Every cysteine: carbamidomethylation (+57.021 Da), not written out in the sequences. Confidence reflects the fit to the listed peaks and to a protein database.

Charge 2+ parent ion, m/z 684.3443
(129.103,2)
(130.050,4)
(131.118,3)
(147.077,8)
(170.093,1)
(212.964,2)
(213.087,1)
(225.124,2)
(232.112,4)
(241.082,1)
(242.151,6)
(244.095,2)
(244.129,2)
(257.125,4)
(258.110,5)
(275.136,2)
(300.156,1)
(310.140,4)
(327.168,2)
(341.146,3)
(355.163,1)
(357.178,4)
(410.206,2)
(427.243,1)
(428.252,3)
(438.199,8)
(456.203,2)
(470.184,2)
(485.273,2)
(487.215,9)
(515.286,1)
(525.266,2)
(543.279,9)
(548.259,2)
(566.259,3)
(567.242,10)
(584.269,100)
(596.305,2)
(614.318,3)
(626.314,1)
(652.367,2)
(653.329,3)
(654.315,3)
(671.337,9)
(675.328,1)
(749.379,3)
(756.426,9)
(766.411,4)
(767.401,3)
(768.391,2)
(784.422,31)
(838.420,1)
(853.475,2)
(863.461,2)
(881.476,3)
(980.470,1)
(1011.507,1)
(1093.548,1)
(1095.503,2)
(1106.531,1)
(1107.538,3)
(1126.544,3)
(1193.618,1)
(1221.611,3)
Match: IQDKEGIPPDQQ (99%)
PTMs: none
Molecular formula: C58H94N16O22
Explained intensity: 84%
Cleavages seen: 9 of 11
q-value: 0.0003
Cleavage: one end was not made by the enzyme
Order not shown by the fragments: I1-Q2, P9-D10
Fragment matches: 584.27 [y5]; 784.42 [b7]; 567.24 [y5-NH3]; 756.43 [a7]; 671.34 [b6]; 487.22 [y4]; 438.20 [int PPDQ]; 147.08 [y1]; 242.15 [b2]; 258.11 [y2-NH3]; 310.14 [int PPD]; 257.13 [y2-H2O]; 130.05 [y1-NH3]; 766.41 [b7-H2O]; 357.18 [b3]; 1126.54 [y10]; 654.32 [b6-NH3]; 341.15 [int PDQ]; 614.32 [b5]; 428.25 [int KEGI]; 881.48 [b8]; 767.40 [b7-NH3]; 1221.61 [b11]; 653.33 [b6-H2O]; 566.26 [y5-H2O]; 596.31 [b5-H2O]; 225.12 [b2-NH3]; 275.14 [y2]; 470.18 [y4-NH3]; 327.17 [b6-H2O++]; 244.10 [int QD]; 244.13 [int DK]; 863.46 [b8-H2O]; 485.27 [b4]; 853.48 [a8]; 1093.55 [b10]; 300.16 [int EGI]; 1011.51 [y9]; 1193.62 [a11]; 213.09 [int PD]

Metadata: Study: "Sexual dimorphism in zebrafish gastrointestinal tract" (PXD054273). The sample was sourced from Danio rerio. Enzymatic digestion was performed using trypsin. Data were collected with HCD fragmentation on Q Exactive HF.